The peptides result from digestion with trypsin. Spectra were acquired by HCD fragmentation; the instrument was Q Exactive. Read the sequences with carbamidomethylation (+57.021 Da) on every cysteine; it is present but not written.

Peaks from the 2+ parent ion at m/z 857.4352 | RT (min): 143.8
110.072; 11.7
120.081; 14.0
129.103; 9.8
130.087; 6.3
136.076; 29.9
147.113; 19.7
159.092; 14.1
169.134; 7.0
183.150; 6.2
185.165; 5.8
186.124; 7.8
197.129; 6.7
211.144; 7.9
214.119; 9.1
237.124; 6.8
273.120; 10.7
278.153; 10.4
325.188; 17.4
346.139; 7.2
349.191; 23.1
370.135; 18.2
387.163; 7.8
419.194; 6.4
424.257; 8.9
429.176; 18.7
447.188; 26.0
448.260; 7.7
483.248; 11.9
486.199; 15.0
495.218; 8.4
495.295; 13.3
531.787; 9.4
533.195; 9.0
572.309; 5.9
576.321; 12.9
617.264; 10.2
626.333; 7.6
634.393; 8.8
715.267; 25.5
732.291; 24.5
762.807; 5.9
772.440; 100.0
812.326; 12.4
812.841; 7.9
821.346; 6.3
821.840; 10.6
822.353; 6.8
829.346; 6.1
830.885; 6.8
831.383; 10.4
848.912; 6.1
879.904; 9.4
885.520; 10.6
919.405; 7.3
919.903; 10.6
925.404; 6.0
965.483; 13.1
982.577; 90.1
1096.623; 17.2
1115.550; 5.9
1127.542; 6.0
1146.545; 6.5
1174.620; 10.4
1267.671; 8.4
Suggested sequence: (pyro)-QAYTGNNPLPVQVAMK
Assignment confidence: 99%
Formula: C76H120N20O23S; Monoisotopic mass: 1712.8556 Da; Mass error: +0.1 ppm; Intensity explained: 69%; Cleavages seen: 11 of 15; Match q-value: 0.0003; Residues the ladder does not order: Q1-Y3, G5-N6, P10-V11
Assigned peaks: y7 772.440; y9 982.577; imm Y 136.076; b4 447.188; b7-NH3 715.267; b7 732.291; y3 349.191; y1 147.113; b4-H2O 429.176; int NPL 325.188; y10 1096.623; b5-H2O 486.199; int PVQVA 495.295; y5 576.321; b8-NH3 812.326; int TGN 273.120; y8 885.520; y2 278.153; y1-H2O 129.103; int PVQV 424.257; int PLPVQV 634.393; y12 1267.671; int PL 211.144; int TGNN 387.163; y4 448.260; int PVQVAM 626.333; b3 346.139; int PV-CO 169.134; int PV 197.129; a4 419.194; y1-NH3 130.087; int PL-CO 183.150; b8 829.346; precursor-NH3²⁺ 848.912; b9-NH3 925.404